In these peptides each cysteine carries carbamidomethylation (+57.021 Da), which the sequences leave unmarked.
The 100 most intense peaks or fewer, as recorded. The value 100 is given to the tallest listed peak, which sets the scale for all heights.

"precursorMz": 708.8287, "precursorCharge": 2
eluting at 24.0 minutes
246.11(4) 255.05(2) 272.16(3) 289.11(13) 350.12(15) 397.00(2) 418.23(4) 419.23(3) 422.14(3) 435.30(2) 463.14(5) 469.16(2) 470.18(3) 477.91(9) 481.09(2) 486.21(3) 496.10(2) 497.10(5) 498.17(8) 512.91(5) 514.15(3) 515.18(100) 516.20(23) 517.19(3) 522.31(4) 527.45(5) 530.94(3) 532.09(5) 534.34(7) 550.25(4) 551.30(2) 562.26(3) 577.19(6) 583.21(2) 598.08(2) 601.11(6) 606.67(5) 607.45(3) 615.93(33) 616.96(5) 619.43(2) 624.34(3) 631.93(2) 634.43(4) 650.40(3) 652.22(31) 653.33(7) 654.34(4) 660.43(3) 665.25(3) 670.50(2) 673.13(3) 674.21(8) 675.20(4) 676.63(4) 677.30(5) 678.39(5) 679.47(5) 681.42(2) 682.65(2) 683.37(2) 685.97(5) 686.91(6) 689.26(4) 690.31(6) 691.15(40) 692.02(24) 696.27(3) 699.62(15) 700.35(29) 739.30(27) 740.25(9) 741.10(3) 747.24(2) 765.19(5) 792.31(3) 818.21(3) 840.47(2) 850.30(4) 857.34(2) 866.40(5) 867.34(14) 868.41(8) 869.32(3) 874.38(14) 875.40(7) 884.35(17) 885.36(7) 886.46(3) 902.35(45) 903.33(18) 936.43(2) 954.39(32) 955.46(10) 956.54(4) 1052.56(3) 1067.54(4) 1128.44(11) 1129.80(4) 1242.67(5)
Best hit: GEYLSQSHPENR, high
Mods: none | Elemental formula: C59H89N19O22 | Calculated mass: 1415.6430 Da | Mass error: -0.1 ppm | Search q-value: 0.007 | Organism: Homo sapiens | Neutral mass: 1415.643 Da | Specificity: one end was not made by the enzyme | Order not shown by the fragments: G1-E2, N11-R12
Peak identities:
| m/z | ion |
|---|---|
| 289.11 | y2 +NR |
| 418.23 | y3 +E |
| 515.18 | y4 +P |
| 652.22 | y5 +H |
| 739.30 | y6 +S |
| 867.34 | y7 +Q |
| 954.39 | y8 +S |
| 477.91 | y8^2+ |
| 1067.54 | y9 +L |
| 615.93 | y10^2+ +Y |
| 350.12 | b3 +GEY |
| 463.14 | b4 +L |
| 550.25 | b5 +S |
| 902.35 | b8 +QSH |
| 1128.44 | b10 +PE |
| 498.17 | y4-NH3 |
| 850.30 | y7-NH3 |
| 936.43 | y8-H2O |
| 532.09 | b5-H2O |
| 747.24 | b7-H2O |
| 884.35 | b8-H2O |
| 874.38 | a8 |
| 699.62 | precursor-H2O^2+ |
| 516.20 | y4 M+1 |
| 653.33 | y5 M+1 |
| 740.25 | y6 M+1 |
| 868.41 | y7 M+1 |
| 903.33 | b8 M+1 |
| 955.46 | y8 M+1 |

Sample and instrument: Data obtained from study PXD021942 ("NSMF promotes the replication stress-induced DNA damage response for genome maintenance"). The sample was obtained from Homo sapiens. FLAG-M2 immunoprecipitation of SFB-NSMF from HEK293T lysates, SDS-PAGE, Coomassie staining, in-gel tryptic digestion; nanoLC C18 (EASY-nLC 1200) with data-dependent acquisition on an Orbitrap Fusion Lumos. Sample conditions: strain: HEK293T; material: cell lysate; extract: FLAG-M2 immunoprecipitation, in-gel digest. Peptides were generated by digestion with trypsin. Run on Orbitrap Fusion Lumos, fragmented with CID. Fragment m/z values are accurate only to about 0.5.